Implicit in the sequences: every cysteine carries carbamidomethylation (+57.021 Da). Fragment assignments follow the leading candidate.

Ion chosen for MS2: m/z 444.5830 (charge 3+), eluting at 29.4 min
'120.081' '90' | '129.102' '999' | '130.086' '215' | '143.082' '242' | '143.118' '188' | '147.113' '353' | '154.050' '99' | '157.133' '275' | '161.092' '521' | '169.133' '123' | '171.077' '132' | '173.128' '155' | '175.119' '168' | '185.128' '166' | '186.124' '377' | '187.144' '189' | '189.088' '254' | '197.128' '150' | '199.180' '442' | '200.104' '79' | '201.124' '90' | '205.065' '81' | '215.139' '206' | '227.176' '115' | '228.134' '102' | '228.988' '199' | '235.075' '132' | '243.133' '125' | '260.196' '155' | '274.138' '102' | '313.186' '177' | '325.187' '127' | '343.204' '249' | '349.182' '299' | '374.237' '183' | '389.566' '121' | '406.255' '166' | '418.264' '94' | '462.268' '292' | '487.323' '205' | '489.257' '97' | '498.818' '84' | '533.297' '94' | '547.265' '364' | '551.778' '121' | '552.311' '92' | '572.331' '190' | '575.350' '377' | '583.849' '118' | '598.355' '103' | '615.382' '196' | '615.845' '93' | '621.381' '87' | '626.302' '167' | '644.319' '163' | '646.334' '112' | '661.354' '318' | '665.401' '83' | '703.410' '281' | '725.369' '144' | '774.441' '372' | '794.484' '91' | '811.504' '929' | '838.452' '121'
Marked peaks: [(129.102, "y1-H2O"), (130.086, "y1-NH3"), (147.113, "y1"), (161.092, "a2"), (171.077, "b2-H2O"), (189.088, "b2"), (260.196, "y2"), (325.187, "int PVQ"), (374.237, "y3"), (406.255, "y7++"), (487.323, "y4"), (498.818, "y9++"), (552.311, "int PVQIN"), (572.331, "y10++"), (583.849, "y11-CH4SO++"), (598.355, "y5-NH3"), (615.382, "y5"), (615.845, "y11++"), (665.401, "int PVQINL"), (794.484, "y7-NH3"), (811.504, "y7")]
Potential peptides:
- TSM[+15.9949]GKPVQINLK (confidence 99%)
Calculated mass: 1330.7279 Da
Error: -0.5 ppm
Share of listed intensity explained: 40%
Backbone bonds with an ion: 9 of 11
Order not fixed by the main ion series: G4-K5, P6-V7

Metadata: The sample: organism: Metallosphaera javensis; material: whole cells; treatment: none (host monoculture). The peptides come from proteins digested with trypsin. Spectra were acquired by HCD fragmentation; the instrument was Orbitrap Exploris 480.